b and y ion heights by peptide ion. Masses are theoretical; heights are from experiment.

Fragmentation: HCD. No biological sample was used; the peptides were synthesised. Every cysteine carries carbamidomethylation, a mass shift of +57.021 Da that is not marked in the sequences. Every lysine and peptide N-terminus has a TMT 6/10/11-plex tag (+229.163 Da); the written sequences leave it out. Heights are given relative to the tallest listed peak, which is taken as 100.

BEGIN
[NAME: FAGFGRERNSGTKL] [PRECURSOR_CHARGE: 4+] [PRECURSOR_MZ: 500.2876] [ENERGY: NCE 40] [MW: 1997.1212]
m/z (Th)	height	ion
132.102	12.0	y1
377.239	30.0	b1
384.215	12.0	b8+++
422.230	7.0	b9+++
433.248	11.0	b6++
448.276	24.0	b2
451.240	5.0	b10+++
470.248	4.0	b11+++
489.360	56.0	y2
497.769	8.0	b7++
498.618	3.0	y11+++
502.806	12.0	y7++
503.930	4.0	b12+++
505.297	100.0	b3
517.625	4.0	y12+++
541.304	17.0	y13+++
575.820	7.0	b8++
590.407	15.0	y3
647.429	13.0	y4
652.366	10.0	b4
709.387	5.0	b5
755.392	17.0	b12++
775.934	2.0	y12++
811.452	3.0	y13++
END

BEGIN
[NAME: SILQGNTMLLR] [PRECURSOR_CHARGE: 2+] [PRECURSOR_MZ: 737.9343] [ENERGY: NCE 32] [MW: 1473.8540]
m/z (Th)	height	ion
175.119	100.0	y1
288.203	12.0	y2
317.202	80.0	b1
401.287	8.0	y3
430.286	56.0	b2
532.328	8.0	y4
543.370	52.0	b3
633.375	8.0	y5
671.429	32.0	b4
728.450	20.0	b5
747.418	4.0	y6
END

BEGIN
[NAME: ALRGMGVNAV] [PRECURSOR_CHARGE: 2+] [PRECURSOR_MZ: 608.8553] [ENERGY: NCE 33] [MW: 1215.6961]
m/z (Th)	height	ion
118.086	7.0	y1
189.123	17.0	y2
301.207	7.0	b1
303.166	7.0	y3
379.731	3.0	b5++
408.242	7.0	b6++
414.291	5.0	b2
457.776	13.0	b7++
514.797	100.0	b8++
550.316	92.0	b9++
570.393	7.0	b3
914.544	11.0	b7
916.503	6.0	y9
1028.587	8.0	b8
END

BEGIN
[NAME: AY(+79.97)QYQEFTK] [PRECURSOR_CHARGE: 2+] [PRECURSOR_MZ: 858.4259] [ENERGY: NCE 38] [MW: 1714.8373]
m/z (Th)	height	ion
301.207	87.0	b1
376.276	100.0	y1
477.323	70.0	y2
544.237	54.0	b2
624.392	88.0	y3
672.296	69.0	b3
753.434	50.0	y4
835.359	50.0	b4
881.493	35.0	y5
963.417	44.0	b5
1044.556	41.0	y6
1092.460	43.0	b6
1172.615	9.0	y7
1239.528	19.0	b7
1415.645	8.0	y8
END

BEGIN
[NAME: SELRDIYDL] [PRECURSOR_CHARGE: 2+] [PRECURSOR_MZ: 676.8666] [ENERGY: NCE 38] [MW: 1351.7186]
m/z (Th)	height	ion
132.102	6.0	y1
247.129	12.0	y2
317.202	8.0	b1
358.219	12.0	b4++
410.192	2.0	y3
415.732	64.0	b5++
446.245	28.0	b2
472.274	12.0	b6++
553.806	16.0	b7++
559.329	13.0	b3
611.319	100.0	b8++
794.404	7.0	y6
830.457	2.0	b5
907.488	13.0	y7
943.541	2.0	b6
END

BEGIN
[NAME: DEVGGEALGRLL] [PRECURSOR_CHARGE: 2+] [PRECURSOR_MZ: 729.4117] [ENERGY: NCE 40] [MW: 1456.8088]
m/z (Th)	height	ion
132.102	3.9	y1
245.186	23.5	y2
345.197	100.0	b1
401.287	7.8	y3
458.309	13.7	y4
474.240	98.0	b2
571.393	7.8	y5
573.308	37.3	b3
607.322	11.8	b10++
630.330	21.6	b4
642.430	31.4	y6
687.351	27.4	b5
816.394	70.6	b6
828.494	3.9	y8
885.515	21.6	y9
887.431	47.1	b7
984.584	13.7	y10
1000.515	9.8	b8
1057.536	11.8	b9
1113.626	11.8	y11
END

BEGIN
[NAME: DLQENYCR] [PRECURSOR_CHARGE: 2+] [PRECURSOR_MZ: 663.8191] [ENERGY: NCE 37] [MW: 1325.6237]
m/z (Th)	height	ion
175.119	62.0	y1
335.150	14.0	y2
345.197	84.0	b1
458.281	45.0	b2
498.213	12.0	y3
586.340	67.0	b3
612.256	50.0	y4
715.382	64.0	b4
741.298	18.0	y5
829.425	88.0	b5
869.357	25.0	y6
982.441	100.0	y7
992.489	31.0	b6
END

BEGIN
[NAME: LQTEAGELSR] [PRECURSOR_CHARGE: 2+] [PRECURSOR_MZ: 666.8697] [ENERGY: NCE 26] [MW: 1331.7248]
m/z (Th)	height	ion
175.119	63.0	y1
262.151	7.0	y2
343.254	85.0	b1
375.235	70.0	y3
471.313	42.0	b2
561.299	10.0	y5
572.361	15.0	b3
632.336	75.0	y6
701.403	74.0	b4
761.379	12.0	y7
772.440	26.0	b5
829.462	20.0	b6
862.427	37.0	y8
958.504	100.0	b7
990.485	63.0	y9
1071.588	31.0	b8
1158.620	31.0	b9
END

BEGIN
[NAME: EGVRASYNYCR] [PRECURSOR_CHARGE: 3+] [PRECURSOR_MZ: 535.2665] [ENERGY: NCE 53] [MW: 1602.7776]
m/z (Th)	height	ion
175.119	86.0	y1
335.150	19.0	y2
336.206	19.0	b4++
359.213	55.0	b1
371.724	5.0	b5++
415.240	20.0	b6++
416.234	100.0	b2
496.772	5.0	b7++
498.213	12.0	y3
515.303	34.0	b3
553.793	12.0	b8++
612.256	13.0	y4
775.319	7.0	y5
829.473	1.0	b6
862.351	8.0	y6
933.388	9.0	y7
1106.579	1.0	b8
END